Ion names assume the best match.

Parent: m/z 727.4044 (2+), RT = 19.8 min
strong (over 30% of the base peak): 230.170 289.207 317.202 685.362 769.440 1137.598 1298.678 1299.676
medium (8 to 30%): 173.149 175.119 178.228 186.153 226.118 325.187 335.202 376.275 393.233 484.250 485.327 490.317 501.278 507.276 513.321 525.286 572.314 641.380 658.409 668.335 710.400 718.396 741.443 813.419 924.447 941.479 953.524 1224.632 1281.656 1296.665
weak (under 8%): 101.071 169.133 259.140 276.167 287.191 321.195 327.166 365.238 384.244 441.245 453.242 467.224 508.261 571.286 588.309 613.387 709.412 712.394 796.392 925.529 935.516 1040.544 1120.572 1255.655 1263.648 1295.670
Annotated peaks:
101.07,immonium Q
175.12,y1
226.12,QP internal
230.17,intact tag
259.14,y2-NH3
276.17,y2
289.21,a1
317.20,b1
325.19,PVQ internal
327.17,PQT internal
453.24,PVQQ internal
484.25,y4-NH3
485.33,a3
501.28,y4
513.32,b3
571.29,y5-NH3
588.31,y5
613.39,a4
641.38,b4
668.34,y6-NH3
685.36,y6
718.40,parent-H2O++
741.44,a5
769.44,b5
796.39,y7-NH3
813.42,y7
924.45,y8-NH3
925.53,a7
935.52,b7-H2O
941.48,y8
953.52,b7
1040.54,y9
1120.57,y10-NH3
1137.60,y10
Peptide: [TMT6plex]-SPVQQPSPQTR (very strong, 99%)
Mods: a TMT 6/10/11-plex tag on the N-terminus | Formula: C59[13C]4H105N18[15N]O20 | Calculated mass: 1452.7888 Da | Mass error: +3.8 ppm | Matched intensity: 64% | Backbone bonds with an ion: 9 of 10 | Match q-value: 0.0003 | From protein: 5'-nucleotidase, cytosolic IB (Nt5c1b, A0A0G2JX78) | Residues: 178-188 | Species: Rattus norvegicus | Observed mass: 1452.794 Da | Order taken from the database: P8-Q9

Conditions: The material is from Rattus norvegicus. The protein sample was treated with trypsin for digestion. The measurements used Q Exactive as the mass spectrometer and HCD for fragmentation.